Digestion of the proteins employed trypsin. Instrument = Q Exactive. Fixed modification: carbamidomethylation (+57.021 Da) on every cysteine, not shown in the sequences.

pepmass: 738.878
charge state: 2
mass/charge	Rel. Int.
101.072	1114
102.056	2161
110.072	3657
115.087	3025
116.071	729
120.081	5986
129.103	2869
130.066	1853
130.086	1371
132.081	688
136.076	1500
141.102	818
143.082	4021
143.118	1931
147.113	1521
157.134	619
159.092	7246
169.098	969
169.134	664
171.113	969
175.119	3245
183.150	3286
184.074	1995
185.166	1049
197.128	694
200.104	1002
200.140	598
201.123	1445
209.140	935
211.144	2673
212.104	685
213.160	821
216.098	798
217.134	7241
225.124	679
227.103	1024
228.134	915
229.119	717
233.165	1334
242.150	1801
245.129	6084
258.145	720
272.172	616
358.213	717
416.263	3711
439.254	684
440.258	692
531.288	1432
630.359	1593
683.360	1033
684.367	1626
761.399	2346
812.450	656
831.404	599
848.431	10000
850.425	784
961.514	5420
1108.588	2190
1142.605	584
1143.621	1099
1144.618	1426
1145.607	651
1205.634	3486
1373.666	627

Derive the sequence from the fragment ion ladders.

In neutral form, the 2+ precursor at m/z 738.878 has a mass of 1475.741 Da.

From a start of water plus a proton (19.018), the y ions read from the C-terminal end:
y1 175.119: +156.101 = R
y3 416.263: +241.144 = possibly L/I + Q (order not shown)
y4 531.288: +115.025 = D
y5 630.359: +99.071 = V
y6 761.399: +131.040 = M
y7 848.431: +87.032 = S
y8 961.514: +113.083 = L/I
y9 1108.588: +147.074 = F
y10 1205.634: +97.046 = P
Final y -> MH+: 271.11 = possibly D + R (order not shown)

These singly charged ions give only part of the sequence: [gap 271.11]PFLSMVD[gap 241.144]R. L = Leu or Ile.

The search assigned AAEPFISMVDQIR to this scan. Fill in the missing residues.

271.11: AAE, 271.117 by calculation
241.144: QI, 241.143 by calculation
Total: 1475.744 Da calculated, 1475.741 Da from the precursor.

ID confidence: 0.99
Assignments: 101.072 imm. Q, 102.056 imm. E, 115.087 a_2, 120.081 imm. F, 143.082 b_2, 175.119 y_1, 358.213 internal-PFI, 416.263 y_3, 531.288 y_4, 630.359 y_5, 761.399 y_6, 831.404 y_7-17, 848.431 y_7, 961.514 y_8, 1108.588 y_9, 1205.634 y_10